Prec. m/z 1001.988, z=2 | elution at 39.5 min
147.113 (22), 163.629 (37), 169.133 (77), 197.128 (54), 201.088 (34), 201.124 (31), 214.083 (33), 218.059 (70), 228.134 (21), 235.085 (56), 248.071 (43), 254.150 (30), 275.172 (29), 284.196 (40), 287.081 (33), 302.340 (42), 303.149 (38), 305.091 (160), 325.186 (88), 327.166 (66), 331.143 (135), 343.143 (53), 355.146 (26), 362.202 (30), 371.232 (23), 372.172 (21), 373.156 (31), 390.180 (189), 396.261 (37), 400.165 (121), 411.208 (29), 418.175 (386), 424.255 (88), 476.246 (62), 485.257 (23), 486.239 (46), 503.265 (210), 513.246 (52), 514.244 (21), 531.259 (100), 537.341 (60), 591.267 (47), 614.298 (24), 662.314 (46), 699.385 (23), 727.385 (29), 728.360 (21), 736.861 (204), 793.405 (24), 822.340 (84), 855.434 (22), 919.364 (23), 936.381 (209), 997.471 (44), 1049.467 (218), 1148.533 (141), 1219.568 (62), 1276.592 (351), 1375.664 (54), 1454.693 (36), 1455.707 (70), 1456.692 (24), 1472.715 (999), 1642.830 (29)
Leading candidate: ISC[+57.0215]GLPVGAVINC[+57.0215]ADNSGAK (very strong, 99%)
Modified residues: carbamidomethylation on C3 and carbamidomethylation on C13
Formula: C82H139N25O29S2
Theoretical neutral mass: 2001.9612 Da
Intensity explained: 88%
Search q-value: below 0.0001
Protein match: Ribosomal protein L14p/L23e (QR46_4628, A0A132NMU8)
Neutral mass: 2001.961 Da
Interpreted peaks:
- 147.113: y1 +K
- 275.172: y3 +GA
- 362.202: y4 +S
- 476.246: y5 +N
- 591.267: y6 +D
- 662.314: y7 +A
- 822.340: y8 +C[+57.0215]
- 936.381: y9 +N
- 1049.467: y10 +I
- 1148.533: y11 +V
- 1219.568: y12 +A
- 1276.592: y13 +G
- 1375.664: y14 +V
- 1472.715: y15 +P
- 736.861: y15++
- 793.405: y16++ +L
- 1642.830: y17 +G
- 201.124: b2 +IS
- 418.175: b4 +C[+57.0215]G
- 531.259: b5 +L
- 727.385: b7 +PV
- 855.434: b9 +GA
- 919.364: y9-NH3
- 1454.693: y15-H2O
- 1455.707: y15-NH3
- 343.143: b3-H2O
- 400.165: b4-H2O
- 513.246: b5-H2O
- 390.180: a4
- 503.265: a5
- 699.385: a7
- 169.133: int(PV-CO)
- 197.128: int(PV)
- 218.059: int(C[+57.0215]G)
- 228.134: int(IN)
- 248.071: int(SC[+57.0215])
- 254.150: int(PVG)
- 284.196: int(AVI)
- 287.081: int(SC[+57.0215]G-H2O)
- 305.091: int(SC[+57.0215]G)
- 325.186: int(PVGA)
- 331.143: int(C[+57.0215]GL)
- 424.255: int(PVGAV)
- 537.341: int(PVGAVI)

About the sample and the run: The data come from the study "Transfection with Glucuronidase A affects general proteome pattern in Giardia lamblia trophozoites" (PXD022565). Source organism: Giardia duodenalis assemblage B. Sample conditions: strain: WBC6; material: trophozoites; genotype: wild type (untransfected); medium: modified TYI-S-33. Digestion: trypsin. Tandem mass spectra were obtained on Q Exactive HF by means of HCD fragmentation.